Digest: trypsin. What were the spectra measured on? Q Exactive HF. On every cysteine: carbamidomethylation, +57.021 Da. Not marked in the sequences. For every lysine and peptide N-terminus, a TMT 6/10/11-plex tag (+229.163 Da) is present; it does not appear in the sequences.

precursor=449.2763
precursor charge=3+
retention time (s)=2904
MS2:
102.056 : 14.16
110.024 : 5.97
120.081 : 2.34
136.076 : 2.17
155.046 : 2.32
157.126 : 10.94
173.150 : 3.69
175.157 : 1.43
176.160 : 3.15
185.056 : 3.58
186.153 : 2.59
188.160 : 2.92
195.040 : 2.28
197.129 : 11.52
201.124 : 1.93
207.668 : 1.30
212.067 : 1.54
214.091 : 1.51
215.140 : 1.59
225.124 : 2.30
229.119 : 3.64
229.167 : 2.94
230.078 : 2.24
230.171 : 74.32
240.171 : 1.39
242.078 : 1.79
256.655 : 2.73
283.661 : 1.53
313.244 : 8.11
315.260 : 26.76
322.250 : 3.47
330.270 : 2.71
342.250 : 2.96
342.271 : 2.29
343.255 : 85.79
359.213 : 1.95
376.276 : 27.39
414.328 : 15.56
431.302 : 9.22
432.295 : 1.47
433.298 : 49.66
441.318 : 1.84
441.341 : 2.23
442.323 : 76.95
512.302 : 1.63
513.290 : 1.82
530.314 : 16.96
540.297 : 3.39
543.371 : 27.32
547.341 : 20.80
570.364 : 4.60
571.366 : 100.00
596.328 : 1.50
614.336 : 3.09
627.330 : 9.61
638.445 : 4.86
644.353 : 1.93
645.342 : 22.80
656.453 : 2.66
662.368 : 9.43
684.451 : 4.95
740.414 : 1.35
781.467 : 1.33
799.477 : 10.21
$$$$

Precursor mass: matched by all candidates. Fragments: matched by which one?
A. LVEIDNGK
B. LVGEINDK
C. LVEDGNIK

A: LVEIDNGK.

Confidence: very strong, 99%
Fragment assignments: immonium E (102.056) | int. VE-CO (201.124) | int. VE (229.119) | int. DN (230.078) | tag ion (230.171) | a1 (315.260) | b1 (343.255) | y1 (376.276) | a2 (414.328) | y2 (433.298) | b2 (442.323) | y3-NH3 (530.314) | a3 (543.371) | y3 (547.341) | b3 (571.366) | y4-H2O (644.353) | y4-NH3 (645.342) | a4 (656.453) | y4 (662.368) | b4 (684.451) | b5-H2O (781.467) | b5 (799.477)